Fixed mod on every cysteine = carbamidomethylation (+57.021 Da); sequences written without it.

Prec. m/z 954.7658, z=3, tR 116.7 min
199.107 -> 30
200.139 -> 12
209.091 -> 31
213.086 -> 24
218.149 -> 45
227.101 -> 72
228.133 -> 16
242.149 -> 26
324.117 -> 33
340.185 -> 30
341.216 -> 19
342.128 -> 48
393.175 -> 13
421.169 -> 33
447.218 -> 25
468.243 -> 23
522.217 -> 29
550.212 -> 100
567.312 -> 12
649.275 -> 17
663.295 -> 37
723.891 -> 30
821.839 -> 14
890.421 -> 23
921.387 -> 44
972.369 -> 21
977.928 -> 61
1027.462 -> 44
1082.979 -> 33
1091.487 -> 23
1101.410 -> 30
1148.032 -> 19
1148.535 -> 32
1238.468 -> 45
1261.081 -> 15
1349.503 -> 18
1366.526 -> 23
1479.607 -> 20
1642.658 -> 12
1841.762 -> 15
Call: EPDPELQVLGAAYIQHECYSDNDAK - 0.99
Modified residues: only the fixed ones | Molecular formula: C123H184N32O45S | Intensity explained: 94% | Cleavages seen: 16 of 24 | Protein match: Plakophilin 3a (PKP3, A0A671U3G5) | Protein's organism: Sparus aurata | Neutral mass: 2861.276 Da | Residues whose order the peaks leave open: E1-P2, P4-E5, G10-A12, C18-Y19, S20-D21, N22-D23, A24-K25
Ion assignments: 550.212 [b5-H2O+]; 227.101 [b2+]; 977.928 [y17++]; 342.128 [b3+]; 218.149 [y2+]; 1238.468 [y10+]; 921.387 [y16++]; 1027.462 [y18++]; 663.295 [b6-H2O+]; 1082.979 [y19-NH3++]; 421.169 [b4-H2O+]; 324.117 [b3-H2O+]; 1148.535 [y20++ isotope]; 209.091 [b2-H2O+]; 199.107 [a2+]; 340.185 [PEL internal]; 1101.410 [y9+]; 242.149 [LQ internal]; 447.218 [y4+]; 213.086 [PD internal]; 1366.526 [y11+]; 468.243 [PELQ internal]; 1091.487 [y19++]; 890.421 [b8-H2O+]; 972.369 [y8+]; 1479.607 [y12+]; 341.216 [LQV internal]; 1148.032 [y20++]; 1349.503 [y11-NH3+]; 649.275 [y6+]; 228.133 [QV internal]; 1261.081 [y22++]; 1841.762 [y16+]; 821.839 [y13++]; 1642.658 [y13+]; 567.312 [PELQV internal]; 200.139 [y2-H2O+]

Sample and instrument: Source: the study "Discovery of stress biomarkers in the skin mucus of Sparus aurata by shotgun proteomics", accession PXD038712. Organism(s): Sparus aurata. Conditions of this sample: material: skin mucus; treatment: hypoxia. Enzyme used for proteolysis: trypsin. The mass spectrometer used for acquisition was Q Exactive.